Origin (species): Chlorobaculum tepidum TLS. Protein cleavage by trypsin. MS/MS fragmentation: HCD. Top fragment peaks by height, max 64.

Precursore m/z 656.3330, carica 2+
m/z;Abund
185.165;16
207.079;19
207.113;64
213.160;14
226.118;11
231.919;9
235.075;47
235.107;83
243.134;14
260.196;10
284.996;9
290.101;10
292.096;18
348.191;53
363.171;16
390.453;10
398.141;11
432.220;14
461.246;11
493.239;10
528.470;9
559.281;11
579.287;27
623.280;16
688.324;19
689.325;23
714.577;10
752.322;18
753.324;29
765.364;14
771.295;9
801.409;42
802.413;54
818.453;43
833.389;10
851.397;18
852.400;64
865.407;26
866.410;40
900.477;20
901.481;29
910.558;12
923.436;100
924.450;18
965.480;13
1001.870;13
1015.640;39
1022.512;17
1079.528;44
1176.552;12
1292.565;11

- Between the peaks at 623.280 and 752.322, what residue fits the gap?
  The match is glutamate (E): gap 129.042, residue mass 129.043.

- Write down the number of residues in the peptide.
  It has 11 residues.

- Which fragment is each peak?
  y(5) = 623.280; y(6) +E = 752.322; y(7) +L = 865.407; b(2) +SF = 235.107; b(3) +L = 348.191; y(5)-64 = 559.281; y(6)-64 = 688.324; y(7)-64 = 801.409; y(8)-64 = 900.477; a(2) = 207.113

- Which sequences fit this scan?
  SFLVLEEAM[Oxidation]TR, secure, 99%
Likely interfering peptide: M[Oxidation]SGVASWFQER/2 at m/z 657.30, with b(2) = 235.075; b(3) = 292.096; y(3) = 432.220; y(4) = 579.287; y(5) = 765.364; y(6) = 852.400; y(7) = 923.436; y(9) = 1079.528